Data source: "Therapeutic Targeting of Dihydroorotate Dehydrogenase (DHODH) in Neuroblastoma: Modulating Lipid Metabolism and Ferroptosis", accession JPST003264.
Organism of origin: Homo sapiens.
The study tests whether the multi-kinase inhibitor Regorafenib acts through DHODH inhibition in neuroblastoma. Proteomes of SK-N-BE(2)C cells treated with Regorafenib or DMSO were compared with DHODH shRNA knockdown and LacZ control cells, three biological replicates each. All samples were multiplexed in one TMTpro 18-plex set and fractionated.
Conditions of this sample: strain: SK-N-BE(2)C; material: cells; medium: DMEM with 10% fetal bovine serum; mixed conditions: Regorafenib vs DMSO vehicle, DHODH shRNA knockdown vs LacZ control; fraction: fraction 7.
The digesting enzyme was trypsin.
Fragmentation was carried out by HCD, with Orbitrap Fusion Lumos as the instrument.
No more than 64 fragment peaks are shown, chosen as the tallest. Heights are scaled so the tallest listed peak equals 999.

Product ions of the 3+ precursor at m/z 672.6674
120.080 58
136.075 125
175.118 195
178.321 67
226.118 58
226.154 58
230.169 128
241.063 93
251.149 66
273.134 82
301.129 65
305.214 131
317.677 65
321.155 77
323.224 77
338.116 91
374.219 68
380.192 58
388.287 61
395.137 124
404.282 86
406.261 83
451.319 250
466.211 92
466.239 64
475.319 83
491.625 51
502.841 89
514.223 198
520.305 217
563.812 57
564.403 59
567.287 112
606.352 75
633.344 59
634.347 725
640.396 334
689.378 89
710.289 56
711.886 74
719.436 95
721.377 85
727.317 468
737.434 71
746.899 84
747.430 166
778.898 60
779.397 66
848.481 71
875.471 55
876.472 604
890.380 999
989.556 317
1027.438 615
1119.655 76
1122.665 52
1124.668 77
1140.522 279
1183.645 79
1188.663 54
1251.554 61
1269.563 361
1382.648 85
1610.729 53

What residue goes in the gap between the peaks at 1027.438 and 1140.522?
They sit 113.084 apart, and that matches leucine or isoleucine (L/I) (residue mass 113.084).

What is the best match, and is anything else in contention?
{"(+304.21)-TNNIELHYC(+57.02)TGAYR": 0.99}

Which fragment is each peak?
y1 at 175.118, y4 at 466.239, y5 at 567.287, y6 at 727.317, y7 at 890.380, y8 at 1027.438, y8++ at 514.223, y9 at 1140.522, y10 at 1269.563, y11 at 1382.648, y13 at 1610.729, b1 at 406.261, b2 at 520.305, b3 at 634.347, b4 at 747.430, b5 at 876.472, b6 at 989.556, b7++ at 563.812, y2-NH3 at 321.155, y6-NH3 at 710.289, y10-H2O at 1251.554, a3 at 606.352, a4 at 719.436, a5 at 848.481, internal-LH at 251.149, internal-HY-CO at 273.134, internal-HY at 301.129, internal-ELH at 380.192, immonium Y at 136.075, intact tag at 305.214

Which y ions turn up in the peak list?
y1, y4, y5, y6, y7, y8, y9, y10, y11 and y13.

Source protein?
Integrator complex subunit 13 (INTS13, Q9NVM9), residues 323 to 336.

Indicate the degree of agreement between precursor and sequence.
Expected m/z 672.6691; deviation -2.6 ppm.

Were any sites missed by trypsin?
Missed sites: 0.